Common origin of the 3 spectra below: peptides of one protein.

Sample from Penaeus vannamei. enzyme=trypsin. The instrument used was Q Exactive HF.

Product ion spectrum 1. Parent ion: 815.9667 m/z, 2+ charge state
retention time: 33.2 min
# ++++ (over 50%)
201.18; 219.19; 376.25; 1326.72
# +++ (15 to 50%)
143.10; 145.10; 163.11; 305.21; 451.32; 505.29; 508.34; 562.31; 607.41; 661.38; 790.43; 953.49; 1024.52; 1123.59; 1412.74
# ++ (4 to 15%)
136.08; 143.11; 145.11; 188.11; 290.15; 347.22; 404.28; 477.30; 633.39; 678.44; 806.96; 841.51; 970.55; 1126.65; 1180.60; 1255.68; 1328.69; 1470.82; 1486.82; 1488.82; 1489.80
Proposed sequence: [iTRAQ8plex]-AEGVEYAVGK[iTRAQ8plex] [99%]
Fragment annotation: 136.08 -> imm Y | 305.21 -> tag ion | 376.25 -> b(1) | 451.32 -> y(1) | 477.30 -> a(2) | 505.29 -> b(2) | 508.34 -> y(2) | 562.31 -> b(3) | 607.41 -> y(3) | 633.39 -> a(4) | 661.38 -> b(4) | 678.44 -> y(4) | 790.43 -> b(5) | 806.96 -> precursor-18^2+ | 841.51 -> y(5) | 953.49 -> b(6) | 970.55 -> y(6) | 1024.52 -> b(7) | 1123.59 -> b(8) | 1126.65 -> y(8) | 1180.60 -> b(9) | 1255.68 -> y(9)

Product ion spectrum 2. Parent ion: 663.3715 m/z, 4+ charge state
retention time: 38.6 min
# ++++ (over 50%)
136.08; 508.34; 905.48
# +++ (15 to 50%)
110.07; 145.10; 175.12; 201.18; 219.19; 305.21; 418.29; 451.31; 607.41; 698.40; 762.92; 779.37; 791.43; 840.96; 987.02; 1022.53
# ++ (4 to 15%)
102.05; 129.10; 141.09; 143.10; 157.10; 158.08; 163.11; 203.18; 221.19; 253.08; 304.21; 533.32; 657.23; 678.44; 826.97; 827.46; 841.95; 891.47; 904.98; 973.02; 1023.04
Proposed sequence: [iTRAQ8plex]-TEEDLK[iTRAQ8plex]AEGVEYAVGK[iTRAQ8plex] [99%]
Fragment annotation: 102.05 -> imm E | 129.10 -> int. GV-28 | 136.08 -> imm Y | 157.10 -> int. GV | 304.21 -> y(3)^2+ | 305.21 -> tag ion | 451.31 -> y(1) | 508.34 -> y(2) | 607.41 -> y(3) | 678.44 -> y(4) | 698.40 -> b(7)^2+ | 762.92 -> b(8)^2+ | 779.37 -> b(4) | 791.43 -> b(9)^2+ | 840.96 -> b(10)^2+ | 905.48 -> b(11)^2+ | 987.02 -> b(12)^2+ | 1022.53 -> b(13)^2+

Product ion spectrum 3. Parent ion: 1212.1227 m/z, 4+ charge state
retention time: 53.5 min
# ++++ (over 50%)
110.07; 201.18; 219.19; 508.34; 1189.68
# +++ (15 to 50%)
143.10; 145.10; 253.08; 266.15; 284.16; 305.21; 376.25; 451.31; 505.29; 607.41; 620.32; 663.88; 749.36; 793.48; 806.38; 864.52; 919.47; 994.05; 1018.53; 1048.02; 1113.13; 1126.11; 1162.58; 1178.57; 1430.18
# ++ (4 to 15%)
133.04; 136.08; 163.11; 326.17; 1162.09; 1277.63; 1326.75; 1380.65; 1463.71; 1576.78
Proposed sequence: [iTRAQ8plex]-AEDEGIVC[Carbamidomethyl]VEGIAGGPVHIDYNC[Carbamidomethyl]VPSVIYTHPEVAWVGK[iTRAQ8plex] [99%]
Fragment annotation: 110.07 -> imm H | 133.04 -> imm C(cam) | 136.08 -> imm Y | 266.15 -> int. VPS-18 | 284.16 -> int. VPS | 326.17 -> int. PEV | 376.25 -> b(1) | 451.31 -> y(1) | 505.29 -> b(2) | 508.34 -> y(2) | 607.41 -> y(3) | 620.32 -> b(3) | 663.88 -> y(9)^2+ | 749.36 -> b(4) | 793.48 -> y(4) | 806.38 -> b(5) | 864.52 -> y(5) | 919.47 -> b(6) | 994.05 -> y(15)^2+ | 1018.53 -> b(7) | 1048.02 -> b(18)^2+ | 1162.09 -> b(20)^2+ | 1178.57 -> b(8) | 1189.68 -> y(8) | 1277.63 -> b(9) | 1326.75 -> y(9) | 1380.65 -> b(23)^2+ | 1430.18 -> b(24)^2+ | 1576.78 -> b(12)

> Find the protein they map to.
Dihydrolipoyl dehydrogenase, mitochondrial (C7M84_017415, A0A423SKE5).

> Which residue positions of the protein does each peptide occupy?
AEDEGIVCVEGIAGGPVHIDYNCVPSVIYTHPEVAWVGK (243-281), TEEDLKAEGVEYAVGK (282-297), AEGVEYAVGK (288-297).

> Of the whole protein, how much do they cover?
55 out of 386 residues (14%).